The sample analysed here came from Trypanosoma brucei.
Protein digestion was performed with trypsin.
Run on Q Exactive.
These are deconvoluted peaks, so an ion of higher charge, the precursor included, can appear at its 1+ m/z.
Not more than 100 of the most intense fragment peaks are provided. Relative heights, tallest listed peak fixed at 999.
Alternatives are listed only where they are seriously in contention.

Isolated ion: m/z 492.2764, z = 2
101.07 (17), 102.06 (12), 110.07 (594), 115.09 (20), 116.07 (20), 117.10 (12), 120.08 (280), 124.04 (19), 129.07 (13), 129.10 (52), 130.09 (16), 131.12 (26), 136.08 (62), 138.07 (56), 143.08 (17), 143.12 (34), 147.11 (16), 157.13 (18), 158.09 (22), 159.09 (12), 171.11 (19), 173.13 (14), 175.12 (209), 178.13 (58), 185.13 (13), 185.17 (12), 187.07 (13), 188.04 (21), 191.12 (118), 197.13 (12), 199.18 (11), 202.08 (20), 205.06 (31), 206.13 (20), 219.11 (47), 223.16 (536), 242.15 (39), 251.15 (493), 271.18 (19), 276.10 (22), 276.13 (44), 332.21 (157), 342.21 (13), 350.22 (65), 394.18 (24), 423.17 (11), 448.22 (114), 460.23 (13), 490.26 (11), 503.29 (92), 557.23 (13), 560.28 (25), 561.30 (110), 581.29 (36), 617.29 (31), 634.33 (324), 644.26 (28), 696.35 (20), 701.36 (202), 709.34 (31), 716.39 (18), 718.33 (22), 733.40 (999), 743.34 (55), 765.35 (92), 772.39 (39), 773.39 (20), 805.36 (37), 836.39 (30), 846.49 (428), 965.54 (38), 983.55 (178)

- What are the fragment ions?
  175.12 is y1, 503.29 is y5, 634.33 is y6, 733.40 is y7, 846.49 is y8, 251.15 is b2, 350.22 is b3, 696.35 is b7, 158.09 is y1-17, 271.18 is y2-17, 342.21 is y3-17, 332.21 is b3-18, 223.16 is a2, 983.55 is precursor, 157.13 is int AI-28, 185.13 is int AI, 276.10 is int MGS, 110.07 is immonium H

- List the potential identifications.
  HLVMGSAIR
Est. probability: 99%
Other contenders: none in contention

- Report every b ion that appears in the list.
  b2, b3 and b7.

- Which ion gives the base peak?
  The annotation at m/z 733.40 is y7, which stands for the last 7 residues (VMGSAIR), charge 1+.